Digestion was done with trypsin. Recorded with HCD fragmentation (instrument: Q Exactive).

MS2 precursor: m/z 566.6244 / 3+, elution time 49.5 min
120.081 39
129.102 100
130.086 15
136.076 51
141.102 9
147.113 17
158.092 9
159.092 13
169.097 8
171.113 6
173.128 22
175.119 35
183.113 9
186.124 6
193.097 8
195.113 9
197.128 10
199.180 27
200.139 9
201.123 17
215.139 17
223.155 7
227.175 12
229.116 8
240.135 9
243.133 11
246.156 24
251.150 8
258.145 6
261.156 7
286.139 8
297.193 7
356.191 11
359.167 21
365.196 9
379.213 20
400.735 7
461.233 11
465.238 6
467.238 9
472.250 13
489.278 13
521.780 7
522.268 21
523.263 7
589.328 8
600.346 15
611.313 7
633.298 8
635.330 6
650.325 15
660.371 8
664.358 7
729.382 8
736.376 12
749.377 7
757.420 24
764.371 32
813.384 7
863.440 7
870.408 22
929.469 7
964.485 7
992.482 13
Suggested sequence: SRDIKEVGYQFEAR
How sure: 99%
Close rivals: none close
Precursor mass error: -1.1 ppm | Share of listed intensity explained: 34% | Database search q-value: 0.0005 | Precursor neutral mass: 1696.851 Da | Residues the ladder does not order: S1-D3, F11-E12
Explained peaks:
m/z 175.119: y1
m/z 246.156: y2
m/z 522.268: y4
m/z 650.325: y5
m/z 813.384: y6
m/z 870.408: y7
m/z 359.167: b3
m/z 472.250: b4
m/z 600.346: b5
m/z 729.382: b6
m/z 365.196: b6 2+
m/z 158.092: y1-NH3
m/z 633.298: y5-NH3
m/z 356.191: b6-H2O 2+
m/z 286.139: internal EVG
m/z 120.081: imm(F)
m/z 136.076: imm(Y)